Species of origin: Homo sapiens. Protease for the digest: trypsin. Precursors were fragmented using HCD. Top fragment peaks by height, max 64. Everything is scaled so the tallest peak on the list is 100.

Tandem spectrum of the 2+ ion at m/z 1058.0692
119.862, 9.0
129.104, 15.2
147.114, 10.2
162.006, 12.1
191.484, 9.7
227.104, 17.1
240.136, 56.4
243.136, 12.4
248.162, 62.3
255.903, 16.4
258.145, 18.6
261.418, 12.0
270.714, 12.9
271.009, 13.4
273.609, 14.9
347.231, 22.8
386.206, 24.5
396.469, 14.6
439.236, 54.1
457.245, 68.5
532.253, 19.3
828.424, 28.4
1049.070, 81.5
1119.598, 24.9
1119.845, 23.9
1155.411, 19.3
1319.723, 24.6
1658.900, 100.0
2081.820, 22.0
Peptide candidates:
1. EKQAPELSLSSQDLELVTK | 0.99
Chemical formula: C91H155N23O34 | Theoretical neutral mass: 2114.1107 Da | Error: +6.2 ppm | Matched intensity: 76% | Bond coverage: 9 of 18 | Protein's organism: Homo sapiens | Order not fixed by the main ion series: E1-K2, P5-L7, S8-L9, S10-E15
Peaks accounted for:
y1-H2O+: 129.104
y1+: 147.114
int PE: 227.104
b2-H2O+: 240.136
int EL: 243.136
y2+: 248.162
b2+: 258.145
y3+: 347.231
b3+: 386.206
b4-H2O+: 439.236
b4+: 457.245
b15++: 828.424
precursor-H2O++: 1049.070
y10+: 1119.598
y12+: 1319.723
y15+: 1658.900